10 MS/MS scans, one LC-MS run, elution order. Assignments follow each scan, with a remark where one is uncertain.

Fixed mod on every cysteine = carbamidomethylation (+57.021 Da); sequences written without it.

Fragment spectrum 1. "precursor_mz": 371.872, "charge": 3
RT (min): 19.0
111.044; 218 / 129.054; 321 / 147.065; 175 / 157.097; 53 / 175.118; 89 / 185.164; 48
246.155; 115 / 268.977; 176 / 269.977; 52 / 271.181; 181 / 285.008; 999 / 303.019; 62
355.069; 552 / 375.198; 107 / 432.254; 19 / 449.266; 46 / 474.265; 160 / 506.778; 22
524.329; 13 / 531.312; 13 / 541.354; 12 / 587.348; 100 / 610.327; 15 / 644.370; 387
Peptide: TDLQDPIRR
Assignment confidence: good, 90%
Matched intensity: 9%; Bonds covered: 4 of 8; Protein: Putative thiosulfate sulfurtransferase (MSMEG_5789, A0R4C9); Protein's organism: Mycolicibacterium smegmatis; Observed mass: 1112.594 Da; Residues whose order the peaks leave open: L3-D5, P6-R8
Peak identities:
111.044; 218 unknown / 129.054; 321 unknown / 147.065; 175 unknown / 157.097; 53 unknown / 175.118; 89 y1 / 185.164; 48 unknown
246.155; 115 unknown / 268.977; 176 unknown / 269.977; 52 unknown / 271.181; 181 y4^2 / 285.008; 999 unknown / 303.019; 62 unknown
355.069; 552 unknown / 375.198; 107 unknown / 432.254; 19 unknown / 449.266; 46 y7^2 / 474.265; 160 unknown / 506.778; 22 y8^2
524.329; 13 y4-17 / 531.312; 13 unknown / 541.354; 12 y4 / 587.348; 100 unknown / 610.327; 15 unknown / 644.370; 387 unknown

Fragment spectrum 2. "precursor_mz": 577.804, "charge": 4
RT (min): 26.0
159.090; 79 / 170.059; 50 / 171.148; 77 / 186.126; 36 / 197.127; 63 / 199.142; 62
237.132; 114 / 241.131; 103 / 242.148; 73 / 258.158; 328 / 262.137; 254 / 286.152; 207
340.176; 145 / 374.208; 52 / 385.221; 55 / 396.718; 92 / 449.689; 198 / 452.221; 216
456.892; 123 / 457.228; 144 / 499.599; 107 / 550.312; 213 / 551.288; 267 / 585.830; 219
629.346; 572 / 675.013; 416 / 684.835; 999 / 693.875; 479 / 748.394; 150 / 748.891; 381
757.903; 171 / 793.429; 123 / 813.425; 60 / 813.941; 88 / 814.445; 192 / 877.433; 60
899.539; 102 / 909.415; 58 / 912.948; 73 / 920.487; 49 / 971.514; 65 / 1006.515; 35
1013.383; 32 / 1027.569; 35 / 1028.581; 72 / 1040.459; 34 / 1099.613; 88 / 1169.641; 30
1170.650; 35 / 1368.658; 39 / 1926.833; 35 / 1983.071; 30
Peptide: WVVVAEGAKPPAGPGGPHGSGPAGR
Assignment confidence: good, 90%
Matched intensity: 37%; Bonds covered: 6 of 24; Protein: DUF4328 domain-containing protein (MSMEI_6256, I7GAT1); Protein's organism: Mycolicibacterium smegmatis; Observed mass: 2307.187 Da; Residues whose order the peaks leave open: W1-V2, E6-A8, P10-R25
Peak identities:
159.090; 79 imm W / 170.059; 50 unknown / 171.148; 77 unknown / 186.126; 36 unknown / 197.127; 63 unknown / 199.142; 62 unknown
237.132; 114 unknown / 241.131; 103 unknown / 242.148; 73 unknown / 258.158; 328 a2 / 262.137; 254 unknown / 286.152; 207 b2
340.176; 145 unknown / 374.208; 52 unknown / 385.221; 55 b3 / 396.718; 92 unknown / 449.689; 198 unknown / 452.221; 216 unknown
456.892; 123 y16^3 / 457.228; 144 y16^3 iso1 / 499.599; 107 unknown / 550.312; 213 unknown / 551.288; 267 unknown / 585.830; 219 unknown
629.346; 572 unknown / 675.013; 416 y23^3 / 684.835; 999 y16^2 / 693.875; 479 unknown / 748.394; 150 unknown / 748.891; 381 y17^2
757.903; 171 unknown / 793.429; 123 unknown / 813.425; 60 unknown / 813.941; 88 unknown / 814.445; 192 unknown / 877.433; 60 y20^2
899.539; 102 unknown / 909.415; 58 unknown / 912.948; 73 y21^2 / 920.487; 49 unknown / 971.514; 65 unknown / 1006.515; 35 unknown
1013.383; 32 unknown / 1027.569; 35 unknown / 1028.581; 72 unknown / 1040.459; 34 unknown / 1099.613; 88 unknown / 1169.641; 30 unknown
1170.650; 35 unknown / 1368.658; 39 y16 / 1926.833; 35 unknown / 1983.071; 30 unknown

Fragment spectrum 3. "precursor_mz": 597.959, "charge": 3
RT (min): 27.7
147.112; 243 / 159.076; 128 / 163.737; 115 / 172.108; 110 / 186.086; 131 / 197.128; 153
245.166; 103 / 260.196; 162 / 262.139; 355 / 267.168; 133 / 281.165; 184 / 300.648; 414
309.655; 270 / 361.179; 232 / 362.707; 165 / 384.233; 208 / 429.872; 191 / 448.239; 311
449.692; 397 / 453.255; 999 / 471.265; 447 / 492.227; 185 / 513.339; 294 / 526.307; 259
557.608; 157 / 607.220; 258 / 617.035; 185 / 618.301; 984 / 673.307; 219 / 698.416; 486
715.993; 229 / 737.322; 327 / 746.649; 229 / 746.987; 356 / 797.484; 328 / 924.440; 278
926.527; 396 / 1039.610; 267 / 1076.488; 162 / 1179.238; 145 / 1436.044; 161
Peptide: GRPHLCFDTFNATQK
Assignment confidence: good, 90%
Matched intensity: 15%; Bonds covered: 7 of 14; Protein: Zinc-dependent alcohol dehydrogenase AdhE2 (adhE2, I7GBX4); Protein's organism: Mycolicibacterium smegmatis; Observed mass: 1790.855 Da; Residues whose order the peaks leave open: G1-H4, T9-N11, A12-Q14
Peak identities:
147.112; 243 y1 / 159.076; 128 unknown / 163.737; 115 unknown / 172.108; 110 unknown / 186.086; 131 unknown / 197.128; 153 unknown
245.166; 103 unknown / 260.196; 162 unknown / 262.139; 355 unknown / 267.168; 133 unknown / 281.165; 184 b5^2 / 300.648; 414 unknown
309.655; 270 unknown / 361.179; 232 b6^2 / 362.707; 165 unknown / 384.233; 208 unknown / 429.872; 191 unknown / 448.239; 311 b4
449.692; 397 unknown / 453.255; 999 unknown / 471.265; 447 unknown / 492.227; 185 b8^2 / 513.339; 294 unknown / 526.307; 259 unknown
557.608; 157 unknown / 607.220; 258 unknown / 617.035; 185 unknown / 618.301; 984 unknown / 673.307; 219 b11^2 / 698.416; 486 unknown
715.993; 229 unknown / 737.322; 327 unknown / 746.649; 229 unknown / 746.987; 356 unknown / 797.484; 328 unknown / 924.440; 278 y8
926.527; 396 unknown / 1039.610; 267 unknown / 1076.488; 162 unknown / 1179.238; 145 unknown / 1436.044; 161 unknown

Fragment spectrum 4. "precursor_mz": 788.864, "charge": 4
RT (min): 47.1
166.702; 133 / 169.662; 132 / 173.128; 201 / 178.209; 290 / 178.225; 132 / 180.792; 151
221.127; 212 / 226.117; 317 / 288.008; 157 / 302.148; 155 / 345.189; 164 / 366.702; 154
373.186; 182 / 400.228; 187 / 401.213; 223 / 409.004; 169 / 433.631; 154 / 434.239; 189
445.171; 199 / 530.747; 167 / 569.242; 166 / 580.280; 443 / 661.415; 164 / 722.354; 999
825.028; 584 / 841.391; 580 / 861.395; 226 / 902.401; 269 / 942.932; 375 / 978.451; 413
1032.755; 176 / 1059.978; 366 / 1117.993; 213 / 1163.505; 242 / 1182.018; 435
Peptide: AATFATVQEDYAYEANRVWEDPSHPER
Assignment confidence: good, 90%
Matched intensity: 38%; Bonds covered: 7 of 26; Observed mass: 3151.427 Da; Residues whose order the peaks leave open: A1-Q8, E9-D10, E14-D21, P22-H24, P25-R27
Peak identities:
166.702; 133 unknown / 169.662; 132 unknown / 173.128; 201 unknown / 178.209; 290 unknown / 178.225; 132 unknown / 180.792; 151 unknown
221.127; 212 unknown / 226.117; 317 b3-18 / 288.008; 157 unknown / 302.148; 155 unknown / 345.189; 164 unknown / 366.702; 154 unknown
373.186; 182 b4-18 / 400.228; 187 unknown / 401.213; 223 y3 / 409.004; 169 unknown / 433.631; 154 unknown / 434.239; 189 unknown
445.171; 199 unknown / 530.747; 167 unknown / 569.242; 166 unknown / 580.280; 443 unknown / 661.415; 164 unknown / 722.354; 999 y6
825.028; 584 unknown / 841.391; 580 unknown / 861.395; 226 y14^2 / 902.401; 269 unknown / 942.932; 375 y15^2 / 978.451; 413 y16^2
1032.755; 176 unknown / 1059.978; 366 y17^2 / 1117.993; 213 unknown / 1163.505; 242 unknown / 1182.018; 435 y19^2

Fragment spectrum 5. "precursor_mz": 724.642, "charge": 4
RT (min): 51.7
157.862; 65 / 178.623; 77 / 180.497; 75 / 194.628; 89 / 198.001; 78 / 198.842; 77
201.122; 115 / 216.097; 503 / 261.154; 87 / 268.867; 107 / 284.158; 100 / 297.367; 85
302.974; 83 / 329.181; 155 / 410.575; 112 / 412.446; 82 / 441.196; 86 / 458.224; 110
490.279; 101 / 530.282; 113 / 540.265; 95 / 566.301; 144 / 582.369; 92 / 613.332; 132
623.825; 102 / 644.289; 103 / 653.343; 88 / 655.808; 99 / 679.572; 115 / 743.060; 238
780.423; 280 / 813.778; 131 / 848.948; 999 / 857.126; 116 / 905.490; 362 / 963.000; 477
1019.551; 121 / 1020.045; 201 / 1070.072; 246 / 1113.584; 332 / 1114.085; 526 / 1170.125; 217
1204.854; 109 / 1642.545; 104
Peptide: TNLEVLSTLDLPDEQRKEVVNDVIR
Assignment confidence: good, 90%
Matched intensity: 65%; Bonds covered: 10 of 24; Protein: histidine kinase (MSMEG_5663, A0R408); Protein's organism: Mycolicibacterium smegmatis; Observed mass: 2894.539 Da; Residues whose order the peaks leave open: T1-N2, P12-R25
Peak identities:
157.862; 65 unknown / 178.623; 77 unknown / 180.497; 75 unknown / 194.628; 89 unknown / 198.001; 78 unknown / 198.842; 77 unknown
201.122; 115 int LS / 216.097; 503 b2 / 261.154; 87 unknown / 268.867; 107 unknown / 284.158; 100 unknown / 297.367; 85 unknown
302.974; 83 unknown / 329.181; 155 b3 / 410.575; 112 unknown / 412.446; 82 unknown / 441.196; 86 b4-17 / 458.224; 110 b4
490.279; 101 unknown / 530.282; 113 unknown / 540.265; 95 b5-17 / 566.301; 144 y14^3 / 582.369; 92 unknown / 613.332; 132 unknown
623.825; 102 unknown / 644.289; 103 unknown / 653.343; 88 b6-17 / 655.808; 99 unknown / 679.572; 115 unknown / 743.060; 238 unknown
780.423; 280 y20^3 / 813.778; 131 unknown / 848.948; 999 y14^2 / 857.126; 116 unknown / 905.490; 362 y15^2 / 963.000; 477 y16^2
1019.551; 121 y17^2 / 1020.045; 201 y17^2 iso1 / 1070.072; 246 y18^2 / 1113.584; 332 y19^2 / 1114.085; 526 y19^2 iso1 / 1170.125; 217 y20^2
1204.854; 109 unknown / 1642.545; 104 unknown

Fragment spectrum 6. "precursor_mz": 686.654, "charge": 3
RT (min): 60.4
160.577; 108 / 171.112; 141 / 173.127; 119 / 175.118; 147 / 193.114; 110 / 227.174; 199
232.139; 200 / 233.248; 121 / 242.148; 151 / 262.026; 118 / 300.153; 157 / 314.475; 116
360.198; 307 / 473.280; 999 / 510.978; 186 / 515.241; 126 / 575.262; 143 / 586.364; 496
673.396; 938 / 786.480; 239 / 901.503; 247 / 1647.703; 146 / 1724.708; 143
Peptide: AVEMFYDDDADLSIIQGR
Assignment confidence: firm, 99%
Matched intensity: 75%; Bonds covered: 10 of 17; Protein: Ketol-acid reductoisomerase (NADP(+)) (ilvC, A0QUX8); Protein's organism: Mycolicibacterium smegmatis; Observed mass: 2056.940 Da; Residues whose order the peaks leave open: A1-V2, M4-A10
Peak identities:
160.577; 108 unknown / 171.112; 141 b2 / 173.127; 119 unknown / 175.118; 147 y1 / 193.114; 110 unknown / 227.174; 199 int II
232.139; 200 y2 / 233.248; 121 unknown / 242.148; 151 int IQ / 262.026; 118 unknown / 300.153; 157 b3 / 314.475; 116 unknown
360.198; 307 y3 / 473.280; 999 y4 / 510.978; 186 unknown / 515.241; 126 unknown / 575.262; 143 unknown / 586.364; 496 y5
673.396; 938 y6 / 786.480; 239 y7 / 901.503; 247 y8 / 1647.703; 146 unknown / 1724.708; 143 unknown

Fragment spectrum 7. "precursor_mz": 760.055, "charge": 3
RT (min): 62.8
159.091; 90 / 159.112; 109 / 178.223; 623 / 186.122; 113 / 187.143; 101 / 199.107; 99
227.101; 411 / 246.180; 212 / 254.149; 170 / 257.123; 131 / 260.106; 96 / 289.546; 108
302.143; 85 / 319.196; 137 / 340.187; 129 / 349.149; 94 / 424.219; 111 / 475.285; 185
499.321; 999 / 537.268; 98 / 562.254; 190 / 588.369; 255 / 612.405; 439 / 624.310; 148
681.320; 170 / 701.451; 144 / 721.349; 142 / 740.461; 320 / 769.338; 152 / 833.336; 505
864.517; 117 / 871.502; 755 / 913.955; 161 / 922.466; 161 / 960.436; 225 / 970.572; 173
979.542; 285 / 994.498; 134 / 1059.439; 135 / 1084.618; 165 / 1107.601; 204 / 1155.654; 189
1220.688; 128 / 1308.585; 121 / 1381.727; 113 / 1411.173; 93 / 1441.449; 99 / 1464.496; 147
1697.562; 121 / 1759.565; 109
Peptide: EALQQEFNYANVMQIPGVVK
Assignment confidence: good, 90%
Matched intensity: 41%; Bonds covered: 9 of 19; Protein: Large ribosomal subunit protein uL5 (rplE, A0QSG1); Protein's organism: Mycolicibacterium smegmatis; Observed mass: 2277.143 Da; Residues whose order the peaks leave open: E1-N8, P16-V18, V19-K20
Peak identities:
159.091; 90 unknown / 159.112; 109 unknown / 178.223; 623 unknown / 186.122; 113 unknown / 187.143; 101 unknown / 199.107; 99 unknown
227.101; 411 unknown / 246.180; 212 y2 / 254.149; 170 int PGV / 257.123; 131 unknown / 260.106; 96 unknown / 289.546; 108 unknown
302.143; 85 unknown / 319.196; 137 unknown / 340.187; 129 unknown / 349.149; 94 int NYA / 424.219; 111 b4-18 / 475.285; 185 unknown
499.321; 999 y5 / 537.268; 98 unknown / 562.254; 190 unknown / 588.369; 255 unknown / 612.405; 439 y6 / 624.310; 148 unknown
681.320; 170 b6-18 / 701.451; 144 unknown / 721.349; 142 unknown / 740.461; 320 y7 / 769.338; 152 unknown / 833.336; 505 unknown
864.517; 117 unknown / 871.502; 755 y8 / 913.955; 161 unknown / 922.466; 161 unknown / 960.436; 225 b8 / 970.572; 173 y9
979.542; 285 unknown / 994.498; 134 unknown / 1059.439; 135 unknown / 1084.618; 165 y10 / 1107.601; 204 unknown / 1155.654; 189 y11
1220.688; 128 unknown / 1308.585; 121 b11 / 1381.727; 113 unknown / 1411.173; 93 unknown / 1441.449; 99 unknown / 1464.496; 147 unknown
1697.562; 121 unknown / 1759.565; 109 unknown
Probably co-isolated: HM(ox)WSFQPEIQDYLLGVTAK (3+), giving y3 = 319.196, y5 = 475.285, y6 = 588.369, y7 = 701.451, b6 = 833.336, y8 = 864.517, y9 = 979.542, y10 = 1107.601, y11 = 1220.688

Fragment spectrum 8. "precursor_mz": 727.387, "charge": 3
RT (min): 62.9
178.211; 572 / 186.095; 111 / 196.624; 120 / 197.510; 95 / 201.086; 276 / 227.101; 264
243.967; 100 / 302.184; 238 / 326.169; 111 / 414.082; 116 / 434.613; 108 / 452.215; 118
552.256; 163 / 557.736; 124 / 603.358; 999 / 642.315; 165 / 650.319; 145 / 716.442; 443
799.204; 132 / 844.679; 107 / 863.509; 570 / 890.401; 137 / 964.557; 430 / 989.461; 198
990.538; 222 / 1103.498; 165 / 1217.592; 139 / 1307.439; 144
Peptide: AEFAEREGVNLTFLPFIAR
Assignment confidence: good, 90%
Matched intensity: 61%; Bonds covered: 8 of 18; Protein: Dihydrolipoamide acetyltransferase component of pyruvate dehydrogenase complex (sucB, I7GD73); Protein's organism: Mycolicibacterium smegmatis; Observed mass: 2179.139 Da; Residues whose order the peaks leave open: A1-E2, F3-G8, P15-R19
Peak identities:
178.211; 572 unknown / 186.095; 111 unknown / 196.624; 120 unknown / 197.510; 95 unknown / 201.086; 276 b2 / 227.101; 264 unknown
243.967; 100 unknown / 302.184; 238 y5^2 / 326.169; 111 unknown / 414.082; 116 unknown / 434.613; 108 unknown / 452.215; 118 unknown
552.256; 163 b10^2 / 557.736; 124 unknown / 603.358; 999 y5 / 642.315; 165 unknown / 650.319; 145 b12-18^2 / 716.442; 443 y6
799.204; 132 unknown / 844.679; 107 unknown / 863.509; 570 y7 / 890.401; 137 b8 / 964.557; 430 y8 / 989.461; 198 b9
990.538; 222 y17^2 / 1103.498; 165 b10 / 1217.592; 139 unknown / 1307.439; 144 unknown

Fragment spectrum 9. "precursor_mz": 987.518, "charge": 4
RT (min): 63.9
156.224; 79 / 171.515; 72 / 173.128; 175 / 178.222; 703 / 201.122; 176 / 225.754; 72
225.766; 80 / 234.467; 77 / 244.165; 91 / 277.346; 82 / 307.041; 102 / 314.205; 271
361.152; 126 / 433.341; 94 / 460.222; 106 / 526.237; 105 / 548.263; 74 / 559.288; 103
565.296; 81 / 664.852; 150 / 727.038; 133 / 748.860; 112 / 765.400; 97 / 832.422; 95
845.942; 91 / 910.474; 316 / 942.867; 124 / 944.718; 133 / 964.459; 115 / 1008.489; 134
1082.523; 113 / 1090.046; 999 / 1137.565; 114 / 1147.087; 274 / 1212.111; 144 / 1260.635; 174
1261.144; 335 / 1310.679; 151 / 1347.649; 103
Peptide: SILLNQFAGQGQAVVEIPFDGHLRPGGVVDIQEMSPK
Assignment confidence: tentative, 60%
Observed mass: 3946.043 Da
Peak identities:
156.224; 79 unknown / 171.515; 72 unknown / 173.128; 175 a2 / 178.222; 703 unknown / 201.122; 176 b2 / 225.754; 72 unknown
225.766; 80 unknown / 234.467; 77 unknown / 244.165; 91 y2 / 277.346; 82 unknown / 307.041; 102 unknown / 314.205; 271 b3
361.152; 126 unknown / 433.341; 94 unknown / 460.222; 106 unknown / 526.237; 105 unknown / 548.263; 74 unknown / 559.288; 103 unknown
565.296; 81 unknown / 664.852; 150 unknown / 727.038; 133 y20^3 / 748.860; 112 unknown / 765.400; 97 unknown / 832.422; 95 y7
845.942; 91 unknown / 910.474; 316 y17^2 / 942.867; 124 unknown / 944.718; 133 unknown / 964.459; 115 unknown / 1008.489; 134 unknown
1082.523; 113 unknown / 1090.046; 999 y20^2 / 1137.565; 114 unknown / 1147.087; 274 unknown / 1212.111; 144 unknown / 1260.635; 174 y23^2
1261.144; 335 y23^2 iso1 / 1310.679; 151 b13-18 / 1347.649; 103 unknown

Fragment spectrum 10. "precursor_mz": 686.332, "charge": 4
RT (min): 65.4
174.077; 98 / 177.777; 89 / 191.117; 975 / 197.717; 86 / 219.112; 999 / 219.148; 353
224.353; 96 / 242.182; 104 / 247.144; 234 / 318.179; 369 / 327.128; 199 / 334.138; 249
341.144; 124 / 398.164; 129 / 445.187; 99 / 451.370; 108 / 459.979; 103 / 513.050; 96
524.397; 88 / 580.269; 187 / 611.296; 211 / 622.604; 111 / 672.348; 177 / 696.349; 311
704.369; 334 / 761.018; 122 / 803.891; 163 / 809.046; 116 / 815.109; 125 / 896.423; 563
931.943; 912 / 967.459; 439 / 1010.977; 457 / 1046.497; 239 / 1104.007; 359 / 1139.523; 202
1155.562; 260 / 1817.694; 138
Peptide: AFVFADASAAGEVDHVGKLMDSMFAR
Assignment confidence: good, 90%
Matched intensity: 72%; Bonds covered: 12 of 25; Protein: HTH-type transcriptional repressor KstR (kstR, A0R528); Protein's organism: Mycolicibacterium smegmatis; Observed mass: 2741.299 Da; Residues whose order the peaks leave open: A1-F2, G11-D14, H15-V16, G17-D21, S22-R26
Peak identities:
174.077; 98 unknown / 177.777; 89 unknown / 191.117; 975 a2 / 197.717; 86 unknown / 219.112; 999 b2 / 219.148; 353 int FV-28
224.353; 96 unknown / 242.182; 104 unknown / 247.144; 234 int FV / 318.179; 369 b3 / 327.128; 199 unknown / 334.138; 249 int FAD
341.144; 124 unknown / 398.164; 129 unknown / 445.187; 99 unknown / 451.370; 108 unknown / 459.979; 103 unknown / 513.050; 96 unknown
524.397; 88 unknown / 580.269; 187 unknown / 611.296; 211 y5 / 622.604; 111 unknown / 672.348; 177 unknown / 696.349; 311 y12^2
704.369; 334 unknown / 761.018; 122 unknown / 803.891; 163 unknown / 809.046; 116 y23^3 / 815.109; 125 unknown / 896.423; 563 y16^2
931.943; 912 y17^2 / 967.459; 439 y18^2 / 1010.977; 457 y19^2 / 1046.497; 239 y20^2 / 1104.007; 359 y21^2 / 1139.523; 202 y22^2
1155.562; 260 y10 / 1817.694; 138 unknown

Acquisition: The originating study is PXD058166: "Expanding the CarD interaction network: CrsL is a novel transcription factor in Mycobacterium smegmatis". The sample analysed here came from Mycolicibacterium smegmatis. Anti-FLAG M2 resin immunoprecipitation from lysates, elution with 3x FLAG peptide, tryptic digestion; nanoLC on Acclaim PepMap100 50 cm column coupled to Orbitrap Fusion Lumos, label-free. Sample conditions: material: cells; genotype: ApeB-FLAG; treatment: anhydrotetracycline induction; dose: 10 ng/mL anhydrotetracycline; time: stationary phase (24 h); medium: Middlebrook 7H9 with 0.2% glycerol and 0.05% Tween 80; extract: anti-FLAG immunoprecipitation eluate. Protein cleavage by trypsin. Measured on Orbitrap Fusion Lumos (HCD).